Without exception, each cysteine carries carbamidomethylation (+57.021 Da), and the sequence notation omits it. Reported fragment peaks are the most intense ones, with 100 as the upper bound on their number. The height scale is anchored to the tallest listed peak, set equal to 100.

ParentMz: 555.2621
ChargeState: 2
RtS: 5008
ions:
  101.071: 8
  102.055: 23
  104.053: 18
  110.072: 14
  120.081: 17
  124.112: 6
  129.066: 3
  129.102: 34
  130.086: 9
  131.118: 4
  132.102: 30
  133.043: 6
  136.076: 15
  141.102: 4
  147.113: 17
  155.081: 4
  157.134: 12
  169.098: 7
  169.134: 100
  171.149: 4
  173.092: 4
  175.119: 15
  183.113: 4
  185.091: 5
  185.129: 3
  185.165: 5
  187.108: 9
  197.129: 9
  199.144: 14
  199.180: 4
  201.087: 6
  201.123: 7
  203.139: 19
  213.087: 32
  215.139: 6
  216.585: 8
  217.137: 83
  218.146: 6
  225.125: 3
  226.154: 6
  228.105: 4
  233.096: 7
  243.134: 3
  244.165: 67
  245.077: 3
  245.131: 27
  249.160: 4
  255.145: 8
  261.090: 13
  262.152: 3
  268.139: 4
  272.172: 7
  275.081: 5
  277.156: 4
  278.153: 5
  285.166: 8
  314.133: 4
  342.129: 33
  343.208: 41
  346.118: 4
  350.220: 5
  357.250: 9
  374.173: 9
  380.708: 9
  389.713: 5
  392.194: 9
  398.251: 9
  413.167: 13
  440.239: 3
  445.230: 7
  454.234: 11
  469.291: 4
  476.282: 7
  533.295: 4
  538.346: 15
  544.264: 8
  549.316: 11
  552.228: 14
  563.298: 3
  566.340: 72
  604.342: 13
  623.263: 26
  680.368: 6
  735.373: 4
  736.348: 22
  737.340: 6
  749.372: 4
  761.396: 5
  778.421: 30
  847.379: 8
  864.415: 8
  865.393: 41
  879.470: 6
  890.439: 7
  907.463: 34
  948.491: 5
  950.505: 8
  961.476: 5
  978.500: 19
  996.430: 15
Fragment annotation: 147.11 is y1 +K, 278.15 is y2 +M, 392.19 is y3 +N, 552.23 is y4 +C, 623.26 is y5 +A, 736.35 is y6 +L, 865.39 is y7 +E, 996.43 is y8 +M, 245.13 is b2 +LM, 374.17 is b3 +E, 129.10 is y1-H2O, 130.09 is y1-NH3, 847.38 is y7-H2O, 217.14 is a2, 346.12 is internal ACN, 102.06 is E immonium, 104.05 is M immonium, 133.04 is C(cam) immonium
Ranking:
#1 LMELACNMK (confidence 99%)
Modified residues: only the fixed ones
Elemental formula: C45H80N12O14S3
Backbone bonds with an ion: 8 of 8
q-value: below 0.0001
Source protein: Rab GTPase-activating protein 1 (RABGAP1, Q9Y3P9)
Protein positions: 800-808
Order not fixed by the main ion series: none
Probable second peptide in the scan: QRLPAPDEAI (2+), giving 132.10 is y1, 203.14 is y2, 285.17 is b2, 398.25 is b3, 544.26 is y5, 566.34 is b5, 778.42 is b7, 907.46 is b8, 978.50 is b9

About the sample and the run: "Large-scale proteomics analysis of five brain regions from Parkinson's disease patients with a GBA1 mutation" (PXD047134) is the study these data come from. organism=Homo sapiens. Proteins were digested with trypsin. The peptide ions were fragmented by HCD; the mass spectrometer was Q Exactive HF.